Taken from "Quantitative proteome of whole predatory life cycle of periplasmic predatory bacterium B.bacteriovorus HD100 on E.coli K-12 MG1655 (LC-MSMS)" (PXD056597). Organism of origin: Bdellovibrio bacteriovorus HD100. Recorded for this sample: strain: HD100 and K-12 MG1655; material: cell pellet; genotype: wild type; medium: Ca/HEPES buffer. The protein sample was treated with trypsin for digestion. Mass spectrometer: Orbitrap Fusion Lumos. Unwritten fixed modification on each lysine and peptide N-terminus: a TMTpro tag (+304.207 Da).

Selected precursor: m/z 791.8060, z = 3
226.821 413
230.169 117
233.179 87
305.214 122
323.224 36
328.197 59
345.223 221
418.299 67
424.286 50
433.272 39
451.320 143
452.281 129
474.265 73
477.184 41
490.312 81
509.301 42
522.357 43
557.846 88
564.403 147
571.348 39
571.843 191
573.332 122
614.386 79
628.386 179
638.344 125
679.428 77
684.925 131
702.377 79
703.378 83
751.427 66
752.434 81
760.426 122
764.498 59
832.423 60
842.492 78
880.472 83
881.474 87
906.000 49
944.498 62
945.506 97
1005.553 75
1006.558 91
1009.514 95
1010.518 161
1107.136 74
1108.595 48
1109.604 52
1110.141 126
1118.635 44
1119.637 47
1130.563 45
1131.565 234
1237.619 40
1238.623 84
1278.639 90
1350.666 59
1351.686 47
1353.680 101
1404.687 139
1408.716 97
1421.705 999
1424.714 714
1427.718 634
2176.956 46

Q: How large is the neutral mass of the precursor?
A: That works out to 2372.396 Da: (m/z − 1.00728) × 3.

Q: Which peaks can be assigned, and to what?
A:
| m/z | ion |
|---|---|
| 451.320 | y1 +K |
| 564.403 | y2 +L |
| 679.428 | y3 +D |
| 842.492 | y4 +Y |
| 1005.553 | y5 +Y |
| 1118.635 | y6 +L |
| 433.272 | b1 +Q |
| 490.312 | b3 2+ +KN |
| 571.843 | b4 2+ +Y |
| 628.386 | b5 2+ +I |
| 684.925 | b6 2+ +L |
| 424.286 | b2-H2O 2+ |
| 305.214 | tag ion |
| 1006.558 | y5 iso1 |
| 1119.637 | y6 iso1 |

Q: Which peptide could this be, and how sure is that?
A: QKNYILYYDLK
Confidence: secure, 99%
Probably mixed in: FGEIEEVELGR/2 at m/z 791.42, with y3 345.223, y4 474.265, b2 509.301, y5 573.332, b3 638.344, y6 702.377, b4 751.427, b5 880.472, y8 944.498, b6 1009.514, y10 1130.563, b8 1237.619